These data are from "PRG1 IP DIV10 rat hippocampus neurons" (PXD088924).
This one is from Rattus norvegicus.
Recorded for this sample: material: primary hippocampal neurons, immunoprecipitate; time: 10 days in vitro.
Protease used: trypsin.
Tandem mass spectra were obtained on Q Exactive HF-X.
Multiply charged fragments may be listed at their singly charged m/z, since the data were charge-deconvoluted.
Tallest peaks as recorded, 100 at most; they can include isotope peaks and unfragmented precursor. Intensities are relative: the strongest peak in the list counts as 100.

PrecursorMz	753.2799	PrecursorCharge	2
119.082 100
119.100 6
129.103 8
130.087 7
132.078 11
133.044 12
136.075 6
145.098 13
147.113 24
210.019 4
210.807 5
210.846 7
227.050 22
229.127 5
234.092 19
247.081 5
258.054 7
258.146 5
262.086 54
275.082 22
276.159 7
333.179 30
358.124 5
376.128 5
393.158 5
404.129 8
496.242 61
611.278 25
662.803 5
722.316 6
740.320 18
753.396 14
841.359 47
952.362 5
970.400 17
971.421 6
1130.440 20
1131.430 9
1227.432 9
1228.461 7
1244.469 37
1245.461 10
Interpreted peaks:
| m/z | ion |
|---|---|
| 129.103 | y1-H2O |
| 130.087 | y1-NH3 |
| 133.044 | Imm-C(cam) |
| 136.075 | Imm-Y |
| 147.113 | y1 |
| 234.092 | a2 |
| 258.146 | y2-H2O |
| 262.086 | b2 |
| 275.082 | internal C[Carbamidomethyl]N |
| 276.159 | y2 |
| 333.179 | y3 |
| 358.124 | b3-H2O |
| 376.128 | b3 |
| 496.242 | y4 |
| 611.278 | y5 |
| 722.316 | y6-H2O |
| 740.320 | y6 |
| 841.359 | y7 |
| 970.400 | y8 |
| 1130.440 | y9 |
| 1227.432 | y10-NH3 |
| 1244.469 | y10 |
Top hit: TC[Carbamidomethyl]NC[Carbamidomethyl]ETEDYGEK (confident, 99%)
Monoisotopic mass: 1504.5446 Da
Protein: Heterogeneous nuclear ribonucleoprotein U (Hnrnpu, Q6IMY8)
Position in protein: 362-373
Precursor neutral mass: 1504.545 Da